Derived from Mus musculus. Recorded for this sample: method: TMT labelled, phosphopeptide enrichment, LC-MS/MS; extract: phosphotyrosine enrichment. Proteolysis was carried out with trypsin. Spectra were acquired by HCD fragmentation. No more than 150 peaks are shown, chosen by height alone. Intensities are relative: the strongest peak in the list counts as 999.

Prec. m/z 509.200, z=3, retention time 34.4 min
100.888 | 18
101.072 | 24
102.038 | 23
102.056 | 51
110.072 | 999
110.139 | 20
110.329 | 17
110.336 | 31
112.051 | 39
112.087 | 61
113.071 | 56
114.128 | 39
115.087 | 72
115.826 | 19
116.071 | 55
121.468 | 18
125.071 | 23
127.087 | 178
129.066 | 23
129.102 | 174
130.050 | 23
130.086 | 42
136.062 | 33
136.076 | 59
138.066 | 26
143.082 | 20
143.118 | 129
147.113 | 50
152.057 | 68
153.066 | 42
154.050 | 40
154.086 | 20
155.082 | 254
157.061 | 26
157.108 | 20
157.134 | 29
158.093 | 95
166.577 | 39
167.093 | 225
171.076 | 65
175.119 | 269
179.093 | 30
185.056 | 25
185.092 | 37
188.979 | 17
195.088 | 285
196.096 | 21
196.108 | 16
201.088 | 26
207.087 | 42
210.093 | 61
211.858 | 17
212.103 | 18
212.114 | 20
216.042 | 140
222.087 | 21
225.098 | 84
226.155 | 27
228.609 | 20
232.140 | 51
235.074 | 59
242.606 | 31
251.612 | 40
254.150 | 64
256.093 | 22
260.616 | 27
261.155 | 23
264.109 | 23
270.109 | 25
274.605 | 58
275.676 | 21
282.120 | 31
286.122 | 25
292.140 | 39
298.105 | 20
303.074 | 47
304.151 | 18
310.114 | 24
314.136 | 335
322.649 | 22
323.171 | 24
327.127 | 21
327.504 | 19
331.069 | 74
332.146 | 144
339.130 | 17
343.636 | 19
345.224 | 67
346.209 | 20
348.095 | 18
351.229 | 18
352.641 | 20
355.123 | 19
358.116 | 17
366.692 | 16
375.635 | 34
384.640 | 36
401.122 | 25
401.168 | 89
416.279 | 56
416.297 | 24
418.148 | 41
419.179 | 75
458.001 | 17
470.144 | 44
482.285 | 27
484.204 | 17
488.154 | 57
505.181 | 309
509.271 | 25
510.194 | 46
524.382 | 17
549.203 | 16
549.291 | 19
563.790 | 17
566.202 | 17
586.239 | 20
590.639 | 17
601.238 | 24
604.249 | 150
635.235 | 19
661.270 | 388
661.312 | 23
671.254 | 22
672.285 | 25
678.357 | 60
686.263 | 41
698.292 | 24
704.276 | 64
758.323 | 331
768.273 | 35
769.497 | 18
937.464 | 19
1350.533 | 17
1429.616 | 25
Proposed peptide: HGHSM(ox)SDPGVSY(ph)R
Probability: 99%
Alternative assignments: none
Formula: C59H89N20O24PS; Calculated monoisotopic mass: 1524.5817 Da; Protein match: Pyruvate dehydrogenase E1 component subunit alpha, somatic form, mitochondrial (Pdha1, P35486); Organism: Mus musculus; Neutral mass: 1524.578 Da; Residues whose order the peaks leave open: H1-G2, M5-S6
Assignments:
| m/z | ion |
|---|---|
| 110.072 | Imm-H |
| 112.087 | Imm-R-NH3 |
| 127.087 | PG-CO internal |
| 136.076 | Imm-Y |
| 155.082 | PG internal |
| 157.108 | y1-H2O |
| 158.093 | y1-NH3 |
| 166.577 | b3++ |
| 167.093 | a2 |
| 175.119 | y1 |
| 195.088 | b2 |
| 201.088 | b4-H2O++ |
| 207.087 | HS-H2O internal |
| 210.093 | b4++ |
| 216.042 | Imm-Y(ph) |
| 225.098 | HS internal |
| 235.074 | SM(ox) internal |
| 254.150 | PGV internal |
| 264.109 | GHS-H2O internal |
| 270.109 | DPG internal |
| 274.605 | b5-H2O++ |
| 282.120 | GHS internal |
| 303.074 | SY(ph)-CO internal |
| 304.151 | a3 |
| 314.136 | b3-H2O |
| 327.127 | b6++ |
| 331.069 | SY(ph) internal |
| 332.146 | b3 |
| 375.635 | b7-H2O++ |
| 384.640 | b7++ |
| 401.122 | y2-NH3 |
| 401.168 | b4-H2O |
| 418.148 | y2 |
| 419.179 | b4 |
| 488.154 | y3-NH3 |
| 505.181 | y3 |
| 586.239 | y4-H2O |
| 604.249 | y4 |
| 635.235 | b6-H2O |
| 661.270 | y5 |
| 704.276 | b7-CH4SO |
| 758.323 | y6 |
| 768.273 | b7 |